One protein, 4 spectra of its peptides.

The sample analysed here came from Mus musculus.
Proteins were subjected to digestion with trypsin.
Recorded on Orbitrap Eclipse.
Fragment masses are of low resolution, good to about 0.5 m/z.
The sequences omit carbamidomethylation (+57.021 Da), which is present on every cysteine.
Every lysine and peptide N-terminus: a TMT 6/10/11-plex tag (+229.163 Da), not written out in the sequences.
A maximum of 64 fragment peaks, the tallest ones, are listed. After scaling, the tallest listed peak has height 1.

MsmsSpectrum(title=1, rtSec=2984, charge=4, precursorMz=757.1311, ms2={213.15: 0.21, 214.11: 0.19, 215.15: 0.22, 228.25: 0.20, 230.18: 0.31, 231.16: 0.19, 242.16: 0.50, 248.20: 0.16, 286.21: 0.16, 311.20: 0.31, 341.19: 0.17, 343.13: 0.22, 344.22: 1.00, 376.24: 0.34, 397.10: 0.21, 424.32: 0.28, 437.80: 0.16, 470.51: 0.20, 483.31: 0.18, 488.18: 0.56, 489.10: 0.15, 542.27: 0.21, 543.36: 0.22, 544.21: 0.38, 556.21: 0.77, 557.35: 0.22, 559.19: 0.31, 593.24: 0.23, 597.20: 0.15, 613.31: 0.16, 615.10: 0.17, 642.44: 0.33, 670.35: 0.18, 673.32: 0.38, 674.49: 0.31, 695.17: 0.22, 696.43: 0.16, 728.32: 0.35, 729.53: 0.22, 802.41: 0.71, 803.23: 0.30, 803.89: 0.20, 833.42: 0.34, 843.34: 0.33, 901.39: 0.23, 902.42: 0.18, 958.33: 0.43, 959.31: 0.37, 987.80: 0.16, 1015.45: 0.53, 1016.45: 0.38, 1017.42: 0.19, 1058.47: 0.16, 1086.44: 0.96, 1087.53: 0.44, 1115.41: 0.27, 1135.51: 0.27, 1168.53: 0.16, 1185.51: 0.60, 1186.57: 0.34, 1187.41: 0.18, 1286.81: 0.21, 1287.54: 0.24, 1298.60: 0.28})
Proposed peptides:
* NPDGDDDQVIQVTITAVNVENAGQQR, probability 99%
Peak annotations:
mz,ion
286.21,y2-17
344.22,b1
488.18,y4
489.10,y4 iso1
542.27,y5-17
556.21,b3
557.35,b3 iso1
559.19,y5
593.24,y11^2 or b9^2
613.31,b4
673.32,y6
728.32,b5
802.41,y7
803.23,y7 iso1
843.34,b6
901.39,y8
958.33,b7
1015.45,y9
1016.45,y9 iso1
1058.47,a8
1086.44,b8
1087.53,b8 iso1
1185.51,b9 or y11
1298.60,b10

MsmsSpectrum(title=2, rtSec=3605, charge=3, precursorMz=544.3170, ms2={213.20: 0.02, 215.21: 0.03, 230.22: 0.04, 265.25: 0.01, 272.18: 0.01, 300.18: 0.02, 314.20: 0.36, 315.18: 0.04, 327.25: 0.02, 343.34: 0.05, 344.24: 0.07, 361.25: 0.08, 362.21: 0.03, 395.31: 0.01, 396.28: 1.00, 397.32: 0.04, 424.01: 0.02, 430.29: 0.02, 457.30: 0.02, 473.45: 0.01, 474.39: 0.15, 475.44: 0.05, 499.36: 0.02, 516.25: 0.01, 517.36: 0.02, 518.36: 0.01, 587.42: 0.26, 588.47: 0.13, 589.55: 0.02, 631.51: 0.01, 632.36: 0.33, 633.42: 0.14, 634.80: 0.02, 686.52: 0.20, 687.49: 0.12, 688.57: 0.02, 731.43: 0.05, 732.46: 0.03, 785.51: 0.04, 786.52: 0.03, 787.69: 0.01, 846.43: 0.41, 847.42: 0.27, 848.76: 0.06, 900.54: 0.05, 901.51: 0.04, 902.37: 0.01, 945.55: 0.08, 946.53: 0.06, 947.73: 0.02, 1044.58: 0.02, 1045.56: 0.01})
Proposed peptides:
* ISSDVDVVLLWR, probability 99%
Peak annotations:
mz,ion
343.34,b1
361.25,y2
362.21,y2 iso1
430.29,b2
457.30,y3-17
474.39,y3
475.44,y3 iso1
517.36,b3
587.42,y4
588.47,y4 iso1
632.36,b4
633.42,b4 iso1
686.52,y5
731.43,b5
732.46,b5 iso1
785.51,y6
846.43,b6
847.42,b6 iso1
900.54,y7
945.55,b7
946.53,b7 iso1
1044.58,b8
1045.56,b8 iso1

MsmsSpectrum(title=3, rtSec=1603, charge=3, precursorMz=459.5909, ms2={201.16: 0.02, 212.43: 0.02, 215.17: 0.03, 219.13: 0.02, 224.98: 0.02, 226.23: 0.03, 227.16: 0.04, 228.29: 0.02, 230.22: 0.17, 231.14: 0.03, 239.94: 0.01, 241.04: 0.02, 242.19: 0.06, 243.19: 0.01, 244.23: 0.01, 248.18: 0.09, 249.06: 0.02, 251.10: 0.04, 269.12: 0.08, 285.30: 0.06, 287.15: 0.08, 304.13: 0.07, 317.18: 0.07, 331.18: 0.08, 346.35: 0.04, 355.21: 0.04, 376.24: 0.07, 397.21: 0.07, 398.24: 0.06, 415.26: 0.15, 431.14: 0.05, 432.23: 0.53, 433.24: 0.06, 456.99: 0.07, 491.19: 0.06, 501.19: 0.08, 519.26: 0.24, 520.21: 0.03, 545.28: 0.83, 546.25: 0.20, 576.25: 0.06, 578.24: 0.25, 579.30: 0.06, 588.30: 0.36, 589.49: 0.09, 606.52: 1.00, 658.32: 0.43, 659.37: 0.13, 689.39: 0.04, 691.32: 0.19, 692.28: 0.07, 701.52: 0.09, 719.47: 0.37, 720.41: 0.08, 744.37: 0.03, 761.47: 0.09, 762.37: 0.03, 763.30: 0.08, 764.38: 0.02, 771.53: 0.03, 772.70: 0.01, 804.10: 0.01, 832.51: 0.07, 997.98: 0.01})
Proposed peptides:
* SDSSIILQER, probability 99%
Peak annotations:
mz,ion
287.15,y2-17
304.13,y2
317.18,b1
415.26,y3-17 or b2-17
432.23,y3 or b2
491.19,a3
501.19,b3-18
519.26,b3
520.21,b3 iso1
545.28,y4
546.25,y4 iso1
578.24,a4
588.30,b4-18
589.49,b4-18 iso1
658.32,y5
659.37,y5 iso1
719.47,b5
720.41,b5 iso1
771.53,y6
772.70,y6 iso1
832.51,b6

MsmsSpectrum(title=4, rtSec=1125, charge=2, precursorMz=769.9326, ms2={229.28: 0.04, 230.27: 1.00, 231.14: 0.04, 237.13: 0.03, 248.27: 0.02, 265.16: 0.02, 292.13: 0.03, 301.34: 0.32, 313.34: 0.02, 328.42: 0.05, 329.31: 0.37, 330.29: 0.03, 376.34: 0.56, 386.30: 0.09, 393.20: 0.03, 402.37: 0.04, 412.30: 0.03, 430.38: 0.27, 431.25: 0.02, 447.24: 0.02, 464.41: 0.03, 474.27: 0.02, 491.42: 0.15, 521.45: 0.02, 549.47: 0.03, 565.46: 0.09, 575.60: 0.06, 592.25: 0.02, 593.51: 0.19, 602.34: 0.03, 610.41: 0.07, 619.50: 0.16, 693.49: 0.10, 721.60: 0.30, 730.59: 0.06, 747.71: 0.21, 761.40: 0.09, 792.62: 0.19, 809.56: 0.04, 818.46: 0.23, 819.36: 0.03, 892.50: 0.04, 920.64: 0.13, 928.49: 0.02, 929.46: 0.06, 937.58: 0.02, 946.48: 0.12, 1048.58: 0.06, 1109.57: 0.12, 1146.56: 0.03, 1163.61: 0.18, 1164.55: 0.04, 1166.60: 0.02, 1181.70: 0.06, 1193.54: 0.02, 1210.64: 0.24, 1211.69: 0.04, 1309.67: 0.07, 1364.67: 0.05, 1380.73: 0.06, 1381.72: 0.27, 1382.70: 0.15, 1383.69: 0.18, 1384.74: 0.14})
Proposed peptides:
* VTYQAQQDK, probability 99%
Peak annotations:
mz,ion
301.34,a1
329.31,b1
376.34,y1
402.37,a2
412.30,b2-18
430.38,b2
431.25,b2 iso1
491.42,y2
565.46,a3
575.60,b3-18
593.51,b3
602.34,y3-17
619.50,y3
693.49,a4
721.60,b4
730.59,y4-17
747.71,y4
792.62,b5
818.46,y5
819.36,y5 iso1
892.50,a6
920.64,b6
928.49,y6-18
929.46,y6-17
946.48,y6
1048.58,b7
1109.57,y7
1146.56,b8-17
1163.61,b8
1164.55,b8 iso1
1193.54,y8-17
1210.64,y8
1211.69,y8 iso1

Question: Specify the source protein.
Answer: Microsomal triglyceride transfer protein large subunit (Mttp, O08601).

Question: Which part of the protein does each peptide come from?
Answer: ISSDVDVVLLWR (59-70), NPDGDDDQVIQVTITAVNVENAGQQR (71-96), VTYQAQQDK (176-184), SDSSIILQER (383-392).

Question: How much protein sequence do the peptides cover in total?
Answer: Of 894 residues, they cover 57 (6%).